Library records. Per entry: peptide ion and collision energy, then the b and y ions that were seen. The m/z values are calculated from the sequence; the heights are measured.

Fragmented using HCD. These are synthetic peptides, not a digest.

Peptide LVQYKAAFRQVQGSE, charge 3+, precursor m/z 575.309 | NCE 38
148.0604 = 100.0 "y1"
213.1598 = 32.5 "b2"
235.0925 = 31.1 "y2"
341.2183 = 34.1 "b3"
420.1725 = 2.2 "y4"
504.2816 = 4.0 "b4"
539.3138 = 4.9 "b9(2+)"
603.3431 = 7.5 "b10(2+)"
610.8228 = 5.1 "y11(2+)"
632.3766 = 1.4 "b5"
652.8773 = 4.1 "b11(2+)"
692.3544 = 2.0 "y12(2+)"
703.4138 = 6.0 "b6"
716.9066 = 2.9 "b12(2+)"
745.4174 = 2.5 "b13(2+)"
774.4509 = 3.3 "b7"
803.4006 = 3.6 "y7"
950.4690 = 4.5 "y8"
1021.5061 = 5.5 "y9"
1205.6790 = 1.3 "b10"
1220.6382 = 7.7 "y11"

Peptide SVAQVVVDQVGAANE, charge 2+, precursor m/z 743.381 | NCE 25
148.0604 = 16.3 "y1"
187.1077 = 32.2 "b2"
258.1448 = 15.6 "b3"
262.1034 = 100.0 "y2"
333.1405 = 35.7 "y3"
386.2034 = 47.5 "b4"
404.1776 = 12.7 "y4"
461.1991 = 49.3 "y5"
485.2718 = 79.6 "b5"
560.2675 = 35.0 "y6"
584.3402 = 67.5 "b6"
683.4086 = 34.5 "b7"
688.3260 = 10.3 "y7"
798.4356 = 8.1 "b8"
803.3530 = 29.8 "y8"
902.4214 = 27.5 "y9"
926.4942 = 26.2 "b9"
1001.4898 = 18.4 "y10"
1025.5626 = 28.0 "b10"
1082.5841 = 13.6 "b11"
1100.5582 = 5.3 "y11"
1153.6212 = 15.3 "b12"
1224.6583 = 8.7 "b13"
1228.6168 = 2.3 "y12"

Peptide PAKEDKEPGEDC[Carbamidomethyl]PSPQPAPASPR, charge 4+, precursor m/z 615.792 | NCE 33
169.0972 = 14.4 "b2"
175.1190 = 3.2 "y1"
264.1505 = 24.5 "y5(2+)"
272.1717 = 3.4 "y2"
297.1921 = 3.4 "b3"
348.1954 = 9.2 "y7(2+)"
359.2037 = 2.9 "y3"
399.7032 = 2.4 "b7(2+)"
412.2247 = 0.9 "y8(2+)"
426.2347 = 1.9 "b4"
430.2408 = 4.9 "y4"
452.8627 = 2.1 "b12(3+)"
460.7511 = 5.2 "y9(2+)"
485.2137 = 0.9 "b13(3+)"
514.2243 = 7.4 "b14(3+)"
527.2936 = 94.1 "y5"
541.2617 = 7.5 "b5"
546.5753 = 4.0 "b15(3+)"
598.3307 = 7.6 "y6"
598.7751 = 6.2 "b11(2+)"
621.6124 = 1.0 "b17(3+)"
669.3566 = 1.6 "b6"
678.7905 = 30.2 "b12(2+)"
690.3223 = 1.6 "y13(2+)"
695.3835 = 100.0 "y7"
727.3168 = 4.2 "b13(2+)"
770.8328 = 45.0 "b14(2+)"
798.3992 = 7.1 "b7"
819.3593 = 3.0 "b15(2+)"
823.4421 = 2.4 "y8"
883.3885 = 19.4 "b16(2+)"
920.4948 = 5.6 "y9"
967.4335 = 2.3 "b18(2+)"
1081.5160 = 1.5 "b10"
1196.5430 = 2.1 "b11"
1356.5736 = 2.0 "b12"

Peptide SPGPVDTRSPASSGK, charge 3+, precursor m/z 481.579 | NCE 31
147.1128 = 4.2 "y1"
185.0921 = 14.7 "b2"
204.1343 = 5.0 "y2"
242.1135 = 5.1 "b3"
273.6477 = 0.4 "y6(2+)"
291.1663 = 4.2 "y3"
378.1983 = 3.1 "y4"
395.2143 = 0.5 "y8(2+)"
405.7089 = 0.3 "b8(2+)"
438.2347 = 0.4 "b5"
445.7382 = 78.7 "y9(2+)"
449.2249 = 1.1 "b9(2+)"
449.2354 = 1.1 "y5"
503.2516 = 13.7 "y10(2+)"
533.2698 = 0.9 "b11(2+)"
546.2882 = 2.8 "y6"
552.7858 = 12.5 "y11(2+)"
576.7858 = 0.4 "b12(2+)"
601.3122 = 40.3 "y12(2+)"
629.8229 = 100.0 "y13(2+)"
633.3203 = 2.6 "y7"
678.3493 = 7.2 "y14(2+)"
789.4213 = 0.4 "y8"
890.4690 = 3.6 "y9"
1005.4960 = 2.5 "y10"
1104.5643 = 1.1 "y11"

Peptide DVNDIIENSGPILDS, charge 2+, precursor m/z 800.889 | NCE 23
106.0499 = 6.3 "y1"
215.1026 = 15.1 "b2"
221.0768 = 34.3 "y2"
329.1456 = 7.8 "b3"
334.1609 = 38.2 "y3"
444.1725 = 72.6 "b4"
544.2977 = 23.5 "y5"
557.2566 = 100.0 "b5"
601.3192 = 42.5 "y6"
670.3406 = 65.0 "b6"
688.3512 = 21.4 "y7"
799.3832 = 21.5 "b7"
802.3941 = 35.6 "y8"
913.4261 = 11.4 "b8"
931.4367 = 52.9 "y9"
1044.5208 = 38.2 "y10"
1057.4796 = 12.9 "b10"
1157.6049 = 8.4 "y11"
1267.6165 = 27.4 "b12"

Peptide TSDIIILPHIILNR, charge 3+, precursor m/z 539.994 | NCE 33
175.1190 = 5.3 "y1"
189.0870 = 25.9 "b2"
289.1619 = 2.5 "y2"
304.1139 = 45.7 "b3"
383.2401 = 36.3 "y6(2+)"
402.2459 = 7.5 "y3"
417.1980 = 9.9 "b4"
431.7665 = 100.0 "y7(2+)"
488.3085 = 23.8 "y8(2+)"
515.3300 = 21.5 "y4"
530.2820 = 3.5 "b5"
544.8506 = 16.4 "y9(2+)"
552.3266 = 0.7 "b10(2+)"
601.3926 = 22.7 "y10(2+)"
628.4141 = 23.5 "y5"
643.3661 = 0.7 "b6"
657.9346 = 6.4 "y11(2+)"
715.4481 = 4.3 "y12(2+)"
758.9641 = 1.5 "y13(2+)"
765.4730 = 12.2 "y6"
862.5258 = 95.0 "y7"
975.6098 = 21.7 "y8"
1088.6938 = 11.4 "y9"
1201.7780 = 2.5 "y10"

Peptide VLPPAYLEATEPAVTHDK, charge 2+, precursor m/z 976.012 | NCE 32
147.1128 = 1.1 "y1"
213.1598 = 2.3 "b2"
262.1397 = 1.9 "y2"
399.1987 = 5.4 "y3"
500.2463 = 8.9 "y4"
599.3148 = 2.0 "y5"
670.3519 = 0.9 "y6"
767.4046 = 9.6 "y7"
821.4096 = 5.2 "y15(2+)"
869.9360 = 100.0 "y16(2+)"
896.4472 = 2.2 "y8"
997.4949 = 3.5 "y9"
1068.5320 = 4.8 "y10"
1197.5746 = 7.3 "y11"
1310.6587 = 5.7 "y12"
1473.7220 = 3.3 "y13"
1544.7592 = 2.0 "y14"
1641.8119 = 4.7 "y15"
1738.8646 = 1.5 "y16"

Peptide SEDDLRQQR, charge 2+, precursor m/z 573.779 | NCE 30
175.1190 = 21.2 "y1"
217.0819 = 11.0 "b2"
332.1089 = 2.1 "b3"
350.7143 = 100.0 "y5(2+)"
408.2278 = 36.2 "y6(2+)"
431.2361 = 7.3 "y3"
447.1358 = 2.8 "b4"
465.7412 = 19.7 "y7(2+)"
716.3210 = 1.9 "b6"
972.4381 = 10.4 "b8"

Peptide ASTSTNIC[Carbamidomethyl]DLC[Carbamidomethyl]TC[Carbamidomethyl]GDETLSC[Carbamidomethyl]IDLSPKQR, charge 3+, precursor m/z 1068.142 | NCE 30
159.0764 = 9.5 "b2"
175.1190 = 22.1 "y1"
260.1241 = 4.3 "b3"
264.6663 = 2.3 "y4(2+)"
303.1775 = 14.2 "y2"
347.1561 = 3.1 "b4"
364.7243 = 2.8 "y6(2+)"
422.2378 = 5.0 "y7(2+)"
431.2725 = 3.3 "y3"
448.2038 = 2.4 "b5"
478.7798 = 3.0 "y8(2+)"
528.3253 = 100.0 "y4"
558.7952 = 10.3 "y9(2+)"
562.2467 = 8.8 "b6"
602.3112 = 15.3 "y10(2+)"
615.3573 = 81.0 "y5"
658.8532 = 4.1 "y11(2+)"
675.3308 = 19.4 "b7"
709.3770 = 6.5 "y12(2+)"
728.4413 = 67.4 "y6"
773.8983 = 4.8 "y13(2+)"
835.3615 = 2.8 "b8"
843.4683 = 65.3 "y7"
859.9225 = 8.5 "y15(2+)"
939.9379 = 11.1 "y16(2+)"
950.3884 = 2.6 "b9"
956.5524 = 27.4 "y8"
990.4617 = 17.4 "y17(2+)"
1063.4724 = 3.8 "b10"
1070.4771 = 26.3 "y18(2+)"
1116.5830 = 33.8 "y9"
1127.0190 = 20.5 "y19(2+)"
1184.5325 = 16.5 "y20(2+)"
1203.6150 = 65.8 "y10"
1264.5479 = 37.4 "y21(2+)"
1316.6991 = 25.0 "y11"
1321.0898 = 8.9 "y22(2+)"
1417.7468 = 16.7 "y12"
1428.6351 = 3.0 "y24(2+)"
1546.7894 = 12.7 "y13"
1661.8163 = 4.9 "y14"
1718.8378 = 10.1 "y15"
1878.8684 = 6.7 "y16"
1979.9161 = 5.2 "y17"